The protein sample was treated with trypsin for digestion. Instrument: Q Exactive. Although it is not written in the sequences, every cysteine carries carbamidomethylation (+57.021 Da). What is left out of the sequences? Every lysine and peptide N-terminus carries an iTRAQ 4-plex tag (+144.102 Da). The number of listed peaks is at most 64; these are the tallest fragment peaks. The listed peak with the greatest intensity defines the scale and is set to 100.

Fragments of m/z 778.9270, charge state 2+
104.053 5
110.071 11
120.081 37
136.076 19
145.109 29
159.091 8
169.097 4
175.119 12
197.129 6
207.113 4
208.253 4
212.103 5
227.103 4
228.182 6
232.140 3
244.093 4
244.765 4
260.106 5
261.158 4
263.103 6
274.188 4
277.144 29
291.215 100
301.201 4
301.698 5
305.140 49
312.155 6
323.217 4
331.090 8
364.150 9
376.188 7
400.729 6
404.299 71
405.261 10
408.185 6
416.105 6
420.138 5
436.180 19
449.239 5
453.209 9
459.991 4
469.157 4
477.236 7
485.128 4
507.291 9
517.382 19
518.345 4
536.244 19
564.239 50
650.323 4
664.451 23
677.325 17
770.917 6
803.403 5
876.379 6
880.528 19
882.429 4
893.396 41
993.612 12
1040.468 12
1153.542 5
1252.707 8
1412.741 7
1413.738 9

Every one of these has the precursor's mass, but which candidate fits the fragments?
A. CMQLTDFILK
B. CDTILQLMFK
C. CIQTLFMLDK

CMQLTDFILK, labeled A. The b and y ion matches total 14 for A, 3 for B and 3 for C.

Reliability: firm, 99%
Ion assignments: 104.05 imm. M; 120.08 imm. F; 145.11 whole tag; 260.11 int. MQ; 261.16 int. FI; 263.10 int. DF; 274.19 y(1)-17; 277.14 a(1); 291.22 y(1); 305.14 b(1); 364.15 int. TDF; 376.19 int. DFI; 404.30 y(2); 408.19 a(2); 436.18 b(2); 477.24 int. LTDF; 517.38 y(3); 536.24 a(3); 564.24 b(3); 664.45 y(4); 677.33 b(4); 876.38 b(6)-17; 880.53 y(6); 893.40 b(6); 993.61 y(7); 1040.47 b(7); 1153.54 b(8); 1252.71 y(9)